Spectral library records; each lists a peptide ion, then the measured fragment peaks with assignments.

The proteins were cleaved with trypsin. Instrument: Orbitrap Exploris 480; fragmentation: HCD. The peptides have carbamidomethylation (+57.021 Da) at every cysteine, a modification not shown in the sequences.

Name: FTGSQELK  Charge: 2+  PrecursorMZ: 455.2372
120.081 100 imm F
129.102 7 y1-H2O
130.086 3 y1-NH3
147.113 6 y1
159.092 2
176.107 33
186.092 4
203.117 3
221.102 2
221.128 29 a2
228.982 4
231.113 3 b2-H2O
249.124 7 b2
255.109 2 int. GSQ-H2O
258.108 3 int. QE
260.197 7 y2
273.120 2 int. GSQ
288.134 1 b3-H2O
345.141 2 int. SQE
356.159 1
371.231 2 y3-H2O
372.699 1 y7-H2O++
374.168 1 int. TGSQ
384.151 2
389.239 3 y3
402.161 7 int. GSQE
446.226 1
485.201 2
487.252 2
499.284 1 y4-H2O
500.273 3 y4-NH3
503.210 3
513.199 2
515.247 2
517.299 2 y4
598.286 1
604.329 4 y5
643.341 3 y6-H2O
661.352 41 y6
744.393 4 y7-H2O
762.399 28 y7
772.385 3
Est. probability: 0.99

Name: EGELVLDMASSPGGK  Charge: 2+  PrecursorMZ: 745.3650
120.081 7
129.102 12 y1-H2O
130.050 11
136.076 16
147.113 8 y1
169.061 15 b2-H2O
175.118 27
185.165 16 int. LV-CO
187.071 15 b2
197.128 9
204.135 6 y2
213.160 11 int. LV
215.140 7 int. EL-CO
228.967 14
228.999 6
229.119 6 int. LD
237.123 15
242.114 5 int. SPG
243.134 11 int. EL
258.109 8
261.157 8 y3
265.118 6
270.109 10
288.119 5 a3
298.104 26 b3-H2O
300.155 11 int. GEL
306.161 7
316.114 65 b3
340.198 9 y4-H2O
358.208 100 y4
365.182 22
370.161 9
371.194 8
373.137 9
383.191 14
399.221 5 int. GELV
401.203 10 a4
411.187 23 b4-H2O
415.180 6
429.197 20 b4
445.241 24 y5
482.262 5
483.249 6
488.321 7
500.271 8 a5
510.256 8 b5-H2O
528.267 9 b5
532.269 26 y6
603.309 19 y7
727.406 9
728.391 18
734.349 22 y8
832.459 13
849.376 45 y9
945.542 17
962.460 71 y10
1044.592 7
1061.527 30 y11
1078.465 5
1131.636 8
1161.501 5
1174.600 5
1175.597 5
1232.675 5
Est. probability: 0.99

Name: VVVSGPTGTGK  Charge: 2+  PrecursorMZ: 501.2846
129.102 82 y1-H2O
130.086 12 y1-NH3
136.076 5
143.118 10
147.113 16 y1
155.082 5 int. GP
159.114 4
171.113 4
171.149 100 a2
173.093 8
175.119 21
183.077 5
185.166 4
187.108 6 y2-NH3
199.144 67 b2
199.181 5
204.135 5 y2
215.139 16
226.120 8
226.155 4
228.990 6
238.119 4
240.135 11
242.188 5
244.166 8
257.163 7
258.109 5
258.145 13
260.088 4
274.187 51
275.195 16
285.134 5
305.183 6 y3
362.203 10 y4
363.197 4
388.186 5
398.162 8
401.255 5
416.176 11
427.760 4
436.770 11
437.265 4
483.270 4
484.252 6
492.288 16
492.787 18
493.273 9
503.255 24
560.303 13 y6
617.323 29 y7
630.394 6
631.396 9
686.422 7
687.429 23
704.357 59 y8
710.399 8
727.411 6
728.403 18
760.399 9
785.419 8 y9-H2O
789.431 4
801.502 6
803.426 61 y9
902.489 9 y10
Est. probability: 0.99

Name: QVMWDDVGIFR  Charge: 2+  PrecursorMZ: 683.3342
120.081 10 imm F
129.066 4
129.102 6
130.066 3
132.081 4
136.076 10
138.092 4
143.118 4
147.114 3
155.118 9
159.092 60 imm W
175.119 21 y1
182.129 36
183.113 42
187.090 4
199.108 8
199.181 3
200.139 79 a2
210.124 31 b2-H2O
211.107 5 b2-NH3
213.087 5
215.140 3
227.102 12
228.134 39 b2
228.979 6
290.131 11 int. MW-CO
300.155 6
305.161 6 y2-NH3
318.127 7 int. MW
322.186 10 y2
340.187 3
341.164 14 b3-H2O
342.146 5 b3-NH3
359.175 11 b3
387.154 3 int. DDVG
400.113 5
417.143 3 int. WDD
492.294 18 y4
500.237 6
526.254 4
528.226 7 b4-NH3
591.361 57 y5
639.338 3
642.272 3 b5-H2O
665.851 4
666.391 6
670.363 7
674.330 19 precursor-H2O++
706.388 45 y6
710.377 3
775.411 4
786.437 3
803.402 4 y7-H2O
804.384 7 y7-NH3
821.415 100 y7
899.526 3
932.451 3
989.495 4
1007.494 69 y8
1028.552 5
1127.642 3
1138.534 69 y9
1237.601 6 y10
1339.722 11
Est. probability: 0.99

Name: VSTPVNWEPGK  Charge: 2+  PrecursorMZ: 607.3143
120.081 5
129.066 12
129.102 18 y1-H2O
130.086 7 y1-NH3
136.076 19
141.102 6
147.113 15 y1
153.103 6
159.113 14 a2
169.097 19 b2-H2O
169.134 28 int. PV-CO
171.076 7
171.113 8 int. TP-CO
175.119 7
181.097 7 int. TP-H2O
186.124 5 y2-H2O
187.108 15 b2
197.128 16 int. PV
199.108 7 int. TP
204.134 16 y2
214.119 5 int. VN
224.139 4
235.108 4
240.098 12
251.102 4
270.145 24 b3-H2O
280.165 12
283.176 6 y3-H2O
301.131 7 int. NW
301.187 100 y3
311.171 18 int. PVN
355.124 13
412.220 15 y4-H2O
430.171 8 int. NWE
430.232 8 y4
435.239 4
463.740 50 y8++
469.254 5
497.247 9 int. PVNW
500.282 10
505.259 25 y9-H2O++
514.264 11 y9++
541.290 4
543.293 5
564.281 14
598.298 11
609.267 8
613.368 9
616.308 11 y5
626.294 27 int. PVNWE
677.365 11
709.330 7
713.325 4 y6-NH3
727.341 5
730.352 43 y6
776.432 5
802.408 6
829.422 23 y7
840.416 6
891.457 12
926.473 62 y8
955.456 7
1027.521 10 y9
1114.557 10 y10
Est. probability: 0.99

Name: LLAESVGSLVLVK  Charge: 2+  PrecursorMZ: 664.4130
122.408 2
129.102 5 y1-H2O
130.086 5 y1-NH3
147.113 12 y1
157.134 6 int. LA-CO
159.113 4
173.092 10 int. AE-CO
185.129 9 int. LA
185.165 3 int. LV-CO
199.180 100 a2
201.087 17 int. AE
213.160 4 int. LV
227.146 2
227.175 67 b2
228.974 6
240.135 4 int. GSL-H2O
246.181 8 y2
258.145 2 int. GSL
270.108 8 int. AES-H2O
282.182 2 int. SLV-H2O
288.118 7 int. AES
298.212 16 b3
300.192 3 int. SLV
314.170 7 int. LAE
329.221 2
339.203 3
357.213 10 int. VGSL
359.265 15 y3
369.177 3
383.194 3
395.265 4
399.260 2 y8-NH3++
408.225 2
426.238 6
427.255 3 b4
442.301 3
452.288 3
456.282 3
458.334 10 y4
470.297 9
525.303 7
543.315 3
555.278 3
569.367 5
571.419 4 y5
616.334 2
626.318 6
638.391 5
644.329 4
654.348 3
656.394 3
658.445 7 y6
715.473 41 y7
725.380 4
743.398 6
814.539 16 y8
838.474 3
856.475 5
901.572 38 y9
1012.600 5 y10-H2O
1030.615 20 y10
1083.638 3 y11-H2O
1101.650 51 y11
1214.730 3 y12
Est. probability: 0.99